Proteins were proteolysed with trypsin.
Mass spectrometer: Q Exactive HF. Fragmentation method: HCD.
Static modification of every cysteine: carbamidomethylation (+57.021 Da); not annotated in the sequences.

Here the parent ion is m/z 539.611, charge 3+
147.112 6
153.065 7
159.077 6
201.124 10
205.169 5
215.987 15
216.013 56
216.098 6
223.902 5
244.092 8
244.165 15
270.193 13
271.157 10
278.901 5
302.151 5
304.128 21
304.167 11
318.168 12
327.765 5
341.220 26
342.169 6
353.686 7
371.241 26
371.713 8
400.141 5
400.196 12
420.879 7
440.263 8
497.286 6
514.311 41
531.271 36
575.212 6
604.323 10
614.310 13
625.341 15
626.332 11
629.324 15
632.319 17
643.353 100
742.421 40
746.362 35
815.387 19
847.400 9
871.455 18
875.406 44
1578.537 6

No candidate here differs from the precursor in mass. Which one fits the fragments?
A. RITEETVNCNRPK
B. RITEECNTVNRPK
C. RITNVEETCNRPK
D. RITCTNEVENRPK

Select D (RITCTNEVENRPK).

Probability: 0.99
Peak assignments: 147.112 = y1 | 244.165 = y2 | 514.311 = y4 | 643.353 = y5 | 742.421 = y6 | 371.713 = y6^2 | 871.455 = y7 | 270.193 = b2 | 371.241 = b3 | 531.271 = b4 | 632.319 = b5 | 746.362 = b6 | 875.406 = b7 | 497.286 = y4-NH3 | 625.341 = y5-H2O | 626.332 = y5-NH3 | 614.310 = b5-H2O | 604.323 = a5 | 216.098 = internal TN | 244.092 = internal NE | 400.196 = internal ENR